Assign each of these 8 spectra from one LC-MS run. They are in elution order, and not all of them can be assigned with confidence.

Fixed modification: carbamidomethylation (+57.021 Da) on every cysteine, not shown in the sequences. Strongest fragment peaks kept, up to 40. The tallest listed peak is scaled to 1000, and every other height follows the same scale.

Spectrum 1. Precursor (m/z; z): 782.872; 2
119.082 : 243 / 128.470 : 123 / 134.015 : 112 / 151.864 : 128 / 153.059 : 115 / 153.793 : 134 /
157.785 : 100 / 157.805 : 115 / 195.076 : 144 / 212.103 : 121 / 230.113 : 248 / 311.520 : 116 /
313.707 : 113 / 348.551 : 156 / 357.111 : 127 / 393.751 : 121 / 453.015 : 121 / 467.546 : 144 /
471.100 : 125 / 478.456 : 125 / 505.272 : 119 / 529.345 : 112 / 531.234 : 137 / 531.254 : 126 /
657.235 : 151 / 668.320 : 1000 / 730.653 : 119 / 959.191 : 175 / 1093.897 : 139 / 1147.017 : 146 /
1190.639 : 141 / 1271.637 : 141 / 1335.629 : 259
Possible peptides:
* TQPGGASSVM[+15.9949]QSAATR	0.60
Precursor neutral mass: 1563.729 Da
Labelled peaks:
668.320 → y14++
1335.629 → y14
230.113 → b2
1271.637 → y14-CH4SO
212.103 → b2-H2O
505.272 → y5

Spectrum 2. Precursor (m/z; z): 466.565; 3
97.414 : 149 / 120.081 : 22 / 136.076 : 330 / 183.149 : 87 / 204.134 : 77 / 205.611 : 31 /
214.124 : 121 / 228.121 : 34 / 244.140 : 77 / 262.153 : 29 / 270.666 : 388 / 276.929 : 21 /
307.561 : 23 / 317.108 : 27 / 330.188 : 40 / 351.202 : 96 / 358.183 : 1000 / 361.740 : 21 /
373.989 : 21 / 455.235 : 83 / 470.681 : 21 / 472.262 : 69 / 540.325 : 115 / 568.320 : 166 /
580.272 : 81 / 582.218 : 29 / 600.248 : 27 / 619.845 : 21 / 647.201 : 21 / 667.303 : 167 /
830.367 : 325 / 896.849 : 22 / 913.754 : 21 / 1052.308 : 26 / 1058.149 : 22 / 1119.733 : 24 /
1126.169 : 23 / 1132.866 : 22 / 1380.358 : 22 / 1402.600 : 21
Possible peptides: no peptide assigned
Precursor neutral mass: 1396.673 Da

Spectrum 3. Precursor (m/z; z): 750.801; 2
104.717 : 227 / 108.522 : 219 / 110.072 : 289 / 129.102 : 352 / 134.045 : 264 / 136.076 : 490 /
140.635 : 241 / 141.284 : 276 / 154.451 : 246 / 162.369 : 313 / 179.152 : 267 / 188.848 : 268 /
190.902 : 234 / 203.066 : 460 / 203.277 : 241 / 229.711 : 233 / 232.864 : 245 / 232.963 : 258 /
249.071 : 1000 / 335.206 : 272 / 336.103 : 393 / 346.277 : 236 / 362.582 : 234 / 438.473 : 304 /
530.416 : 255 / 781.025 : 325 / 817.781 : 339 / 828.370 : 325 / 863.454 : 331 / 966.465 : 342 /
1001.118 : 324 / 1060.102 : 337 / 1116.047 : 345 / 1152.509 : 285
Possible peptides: not identified
Precursor neutral mass: 1499.587 Da

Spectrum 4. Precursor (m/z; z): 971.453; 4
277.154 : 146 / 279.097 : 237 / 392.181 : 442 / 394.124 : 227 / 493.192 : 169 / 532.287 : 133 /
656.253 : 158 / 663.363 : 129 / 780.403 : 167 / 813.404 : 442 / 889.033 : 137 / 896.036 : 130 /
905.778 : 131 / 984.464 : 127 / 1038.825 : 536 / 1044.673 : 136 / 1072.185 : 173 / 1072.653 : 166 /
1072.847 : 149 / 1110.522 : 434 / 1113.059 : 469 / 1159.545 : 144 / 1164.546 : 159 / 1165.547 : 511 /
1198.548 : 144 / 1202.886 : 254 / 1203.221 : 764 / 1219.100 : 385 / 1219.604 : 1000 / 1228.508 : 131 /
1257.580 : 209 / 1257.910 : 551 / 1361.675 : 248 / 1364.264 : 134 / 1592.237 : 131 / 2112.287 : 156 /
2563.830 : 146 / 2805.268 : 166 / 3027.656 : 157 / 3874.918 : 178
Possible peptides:
* IYDYDVYNDLGDPDKGENHARPVLGGNDTFPYPR	0.90
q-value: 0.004; Precursor neutral mass: 3881.783 Da
Labelled peaks:
1219.604 → y22++ isotope
1203.221 → y32+++ isotope
1038.825 → y28+++
1113.059 → y20++
392.181 → b3
1219.100 → y22++
1202.886 → y32+++
1361.675 → y25++
394.124 → internal DYD
493.192 → internal DYDV
780.403 → y6
1164.546 → y31+++
277.154 → b2
532.287 → y4
984.464 → y27+++

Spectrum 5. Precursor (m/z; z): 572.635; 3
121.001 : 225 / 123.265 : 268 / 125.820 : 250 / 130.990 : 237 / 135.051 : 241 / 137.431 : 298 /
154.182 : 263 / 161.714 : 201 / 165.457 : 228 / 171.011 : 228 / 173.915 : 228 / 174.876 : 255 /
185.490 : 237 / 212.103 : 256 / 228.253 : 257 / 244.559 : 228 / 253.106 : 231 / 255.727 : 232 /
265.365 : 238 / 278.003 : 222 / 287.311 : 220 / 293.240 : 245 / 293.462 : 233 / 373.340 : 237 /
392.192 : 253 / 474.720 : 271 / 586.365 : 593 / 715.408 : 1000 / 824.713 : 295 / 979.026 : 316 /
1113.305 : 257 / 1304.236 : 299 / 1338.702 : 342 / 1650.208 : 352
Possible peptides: unidentified
Precursor neutral mass: 1714.883 Da

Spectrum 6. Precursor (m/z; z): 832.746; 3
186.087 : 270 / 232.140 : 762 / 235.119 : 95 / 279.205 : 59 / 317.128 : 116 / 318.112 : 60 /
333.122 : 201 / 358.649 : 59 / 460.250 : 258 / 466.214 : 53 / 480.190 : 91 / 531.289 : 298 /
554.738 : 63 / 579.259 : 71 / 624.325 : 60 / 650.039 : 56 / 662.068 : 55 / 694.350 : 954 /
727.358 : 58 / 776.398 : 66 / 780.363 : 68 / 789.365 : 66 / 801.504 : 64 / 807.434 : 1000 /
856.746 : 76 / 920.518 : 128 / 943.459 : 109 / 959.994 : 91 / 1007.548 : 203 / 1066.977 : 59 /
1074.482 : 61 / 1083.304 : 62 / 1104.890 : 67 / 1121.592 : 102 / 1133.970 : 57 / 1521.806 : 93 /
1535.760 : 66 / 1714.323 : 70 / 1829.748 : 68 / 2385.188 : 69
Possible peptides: not identified
Precursor neutral mass: 2495.216 Da

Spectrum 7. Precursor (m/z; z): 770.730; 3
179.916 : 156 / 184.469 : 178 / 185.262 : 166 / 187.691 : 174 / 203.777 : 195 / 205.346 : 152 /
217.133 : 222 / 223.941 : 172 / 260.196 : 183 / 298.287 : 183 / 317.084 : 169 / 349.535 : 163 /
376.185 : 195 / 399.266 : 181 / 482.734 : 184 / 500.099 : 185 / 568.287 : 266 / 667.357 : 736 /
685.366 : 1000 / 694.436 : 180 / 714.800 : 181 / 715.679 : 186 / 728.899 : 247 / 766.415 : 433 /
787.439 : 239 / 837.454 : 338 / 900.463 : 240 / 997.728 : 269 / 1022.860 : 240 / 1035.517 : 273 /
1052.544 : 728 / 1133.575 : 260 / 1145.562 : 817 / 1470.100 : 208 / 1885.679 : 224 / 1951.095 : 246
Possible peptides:
* FITHSVPFSEINTAFDLMLK	0.90
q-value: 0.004; Protein's organism: Glycine max; Precursor neutral mass: 2309.168 Da
Labelled peaks:
685.366 → b6
1145.562 → b10
667.357 → b6-H2O
1052.544 → y9
766.415 → y6
837.454 → y7
1035.517 → y9-NH3
568.287 → b5-H2O
376.185 → internal FDL
260.196 → y2

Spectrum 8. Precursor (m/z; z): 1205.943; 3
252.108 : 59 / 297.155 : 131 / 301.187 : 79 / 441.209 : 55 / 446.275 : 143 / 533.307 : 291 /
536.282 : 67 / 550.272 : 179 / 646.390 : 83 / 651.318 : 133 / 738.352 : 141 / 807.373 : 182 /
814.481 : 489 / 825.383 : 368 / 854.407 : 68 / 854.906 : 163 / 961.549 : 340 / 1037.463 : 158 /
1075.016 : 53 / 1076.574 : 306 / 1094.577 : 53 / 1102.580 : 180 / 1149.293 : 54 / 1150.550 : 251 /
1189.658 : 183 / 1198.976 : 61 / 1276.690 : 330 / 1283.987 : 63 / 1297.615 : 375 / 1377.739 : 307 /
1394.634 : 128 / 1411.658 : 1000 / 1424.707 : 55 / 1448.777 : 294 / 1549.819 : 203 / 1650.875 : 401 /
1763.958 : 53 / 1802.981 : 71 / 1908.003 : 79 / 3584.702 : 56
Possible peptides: unassigned
Precursor neutral mass: 3614.807 Da
A peptide near this m/z would explain some peaks: HNIGQTSSPDIFNPQAGSITTATSLDFPALSWLK [z=3] - b2 252.108, y3 446.275, y4 533.307, b5 550.272, y5 646.390, b6 651.318, b7 738.352, y7 814.481, b8 825.383, y8 961.549, b10 1037.463, y9 1076.574, b11 1150.550, y10 1189.658, y11 1276.690, b12 1297.615, y12 1377.739, b13 1411.658, y13 1448.777, y14 1549.819, y15 1650.875, y16 1763.958, y18 1908.003

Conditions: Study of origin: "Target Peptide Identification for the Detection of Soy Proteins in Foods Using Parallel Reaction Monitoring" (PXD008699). The sample was prepared from Glycine max. Soy ingredients extracted in 50 mM Tris-HCl pH 8.6 with 6 M urea, 20 mM DTT, 1% PVPP; in-solution trypsin digestion, C18 spin column cleanup; LC-MS/MS top 10 data-dependent acquisition on Q Exactive Plus Orbitrap. Conditions of this sample: material: seed (soy ingredient); extract: Tris-HCl urea DTT PVPP buffer, tryptic digest. The protease used was trypsin. These are HCD spectra.